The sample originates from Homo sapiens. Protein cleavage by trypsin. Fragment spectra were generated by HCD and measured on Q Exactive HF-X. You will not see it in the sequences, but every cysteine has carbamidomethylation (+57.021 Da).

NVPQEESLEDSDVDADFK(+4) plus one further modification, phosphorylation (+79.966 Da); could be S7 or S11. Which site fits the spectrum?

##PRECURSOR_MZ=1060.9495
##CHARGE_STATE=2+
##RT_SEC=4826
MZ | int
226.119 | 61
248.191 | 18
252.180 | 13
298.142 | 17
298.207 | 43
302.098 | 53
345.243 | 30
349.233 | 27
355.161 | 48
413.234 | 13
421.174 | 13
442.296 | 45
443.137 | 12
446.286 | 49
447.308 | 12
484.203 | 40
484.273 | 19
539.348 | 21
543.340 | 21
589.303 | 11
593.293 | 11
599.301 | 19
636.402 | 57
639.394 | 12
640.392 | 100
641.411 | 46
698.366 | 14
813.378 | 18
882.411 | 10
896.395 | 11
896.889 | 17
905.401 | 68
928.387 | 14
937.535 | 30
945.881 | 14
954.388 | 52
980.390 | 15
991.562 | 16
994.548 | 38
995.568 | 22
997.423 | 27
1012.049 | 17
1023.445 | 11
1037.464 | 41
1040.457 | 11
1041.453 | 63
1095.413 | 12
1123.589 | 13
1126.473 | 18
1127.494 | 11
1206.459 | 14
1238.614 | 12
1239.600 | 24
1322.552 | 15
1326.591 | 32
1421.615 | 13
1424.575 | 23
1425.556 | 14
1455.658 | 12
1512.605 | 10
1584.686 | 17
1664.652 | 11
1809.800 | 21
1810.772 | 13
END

The site is S11, and the peptide is written NVPQEESLEDS(ph)DVDADFK(+4). y8+ at 980.390 and y9+ at 1095.413 can be explained by S11 but not by S7.

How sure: 99%
Peak identities:
m/z 298.207: y2+
m/z 302.098: int DAD
m/z 355.161: int PQE
m/z 413.234: y3+
m/z 484.203: int PQEE
m/z 484.273: y4+
m/z 599.301: y5+
m/z 698.366: y6+
m/z 882.411: y8-H3PO4+
m/z 905.401: y16-H3PO4++
m/z 945.881: y16-NH3++
m/z 954.388: y16++
m/z 980.390: y8+
m/z 1095.413: y9+
m/z 1126.473: y10-H3PO4+
m/z 1206.459: y10-H2O+
m/z 1326.591: y12-H3PO4+
m/z 1424.575: y12+
m/z 1455.658: y13-H3PO4+
m/z 1584.686: y14-H3PO4+
m/z 1664.652: y14-H2O+
m/z 1809.800: y16-H3PO4+